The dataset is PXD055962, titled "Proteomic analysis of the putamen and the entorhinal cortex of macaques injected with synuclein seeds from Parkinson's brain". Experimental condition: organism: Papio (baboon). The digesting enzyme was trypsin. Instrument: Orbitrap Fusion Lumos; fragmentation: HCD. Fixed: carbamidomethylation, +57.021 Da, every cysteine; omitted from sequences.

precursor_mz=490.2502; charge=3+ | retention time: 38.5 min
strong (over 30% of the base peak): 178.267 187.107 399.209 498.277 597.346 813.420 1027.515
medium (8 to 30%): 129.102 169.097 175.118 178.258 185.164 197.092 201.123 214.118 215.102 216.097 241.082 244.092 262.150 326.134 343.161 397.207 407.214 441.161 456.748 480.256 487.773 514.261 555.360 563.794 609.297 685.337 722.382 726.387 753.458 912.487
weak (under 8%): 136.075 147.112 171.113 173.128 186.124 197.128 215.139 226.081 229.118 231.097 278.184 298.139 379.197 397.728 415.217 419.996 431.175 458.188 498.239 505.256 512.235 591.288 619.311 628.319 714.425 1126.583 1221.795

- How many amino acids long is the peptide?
  A total of 13 residues.

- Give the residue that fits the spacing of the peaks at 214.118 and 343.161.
  It works out to 129.043, which fits glutamate (E) (residue mass 129.043).

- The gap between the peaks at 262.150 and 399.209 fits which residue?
  Delta = 137.059; match: histidine (H) (residue mass 137.059).

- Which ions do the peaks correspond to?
  175.118  y1 +R
262.150  y2 +S
399.209  y3 +H
498.277  y4 +V
597.346  y5 +V
726.387  y6 +E
813.420  y7 +S
407.214  y7++
912.487  y8 +V
456.748  y8++
1027.515  y9 +D
514.261  y9++
1126.583  y10 +V
563.794  y10++
628.319  y11++ +E
685.337  y12++ +N
214.118  b2 +VN
343.161  b3 +E
505.256  y9-H2O++
619.311  y11-H2O++
197.092  b2-NH3
326.134  b3-NH3
186.124  a2
169.097  internal VS-H2O
187.107  internal VS
201.123  internal EV-CO
215.102  internal VD
216.097  internal NE-CO
226.081  internal NE-H2O
229.118  internal EV
244.092  internal NE
415.217  internal VSEV
431.175  internal DVSE
458.188  internal NEVD

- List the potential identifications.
  #1 VNEVDVSEVVHSR, near certain

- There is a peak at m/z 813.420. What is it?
  That's y7 at m/z 813.420, in other words the last 7 residues (SEVVHSR), charge 1+.

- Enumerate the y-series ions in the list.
  y1, y2, y3, y4, y5, y6, y7, y8, y9, y10, y11 and y12.